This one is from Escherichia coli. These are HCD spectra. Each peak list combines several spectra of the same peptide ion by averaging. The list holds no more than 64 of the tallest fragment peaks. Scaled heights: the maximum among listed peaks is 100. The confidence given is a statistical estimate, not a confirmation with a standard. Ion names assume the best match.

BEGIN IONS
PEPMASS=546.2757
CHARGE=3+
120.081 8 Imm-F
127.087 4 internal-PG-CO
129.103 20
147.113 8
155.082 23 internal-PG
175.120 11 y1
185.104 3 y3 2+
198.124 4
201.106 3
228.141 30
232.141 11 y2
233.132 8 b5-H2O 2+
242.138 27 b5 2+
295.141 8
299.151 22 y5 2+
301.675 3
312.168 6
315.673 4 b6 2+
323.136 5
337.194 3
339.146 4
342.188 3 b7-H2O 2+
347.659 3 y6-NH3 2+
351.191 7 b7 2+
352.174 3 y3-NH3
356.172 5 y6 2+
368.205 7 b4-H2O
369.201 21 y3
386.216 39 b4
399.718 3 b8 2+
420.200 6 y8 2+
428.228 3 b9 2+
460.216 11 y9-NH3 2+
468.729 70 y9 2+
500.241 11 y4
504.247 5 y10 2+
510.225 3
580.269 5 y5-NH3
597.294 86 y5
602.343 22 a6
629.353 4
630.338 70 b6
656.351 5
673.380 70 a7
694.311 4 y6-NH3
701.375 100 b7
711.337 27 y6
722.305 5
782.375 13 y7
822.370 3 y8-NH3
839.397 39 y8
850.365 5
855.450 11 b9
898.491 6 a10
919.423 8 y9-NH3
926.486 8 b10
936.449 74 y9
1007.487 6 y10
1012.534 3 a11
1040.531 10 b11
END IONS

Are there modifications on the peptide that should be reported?
No reportable modification.

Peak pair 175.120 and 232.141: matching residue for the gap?
The peaks are 57.021 apart, matching glycine (G) with residue mass 57.021.

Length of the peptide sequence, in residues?
Length: 16 residues.

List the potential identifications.
RAGTPFAPGANPMHGR
Confidence in the match: 99%

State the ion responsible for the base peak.
Peak at m/z 701.375, assigned b7: the first 7 residues (RAGTPFA), charge 1+.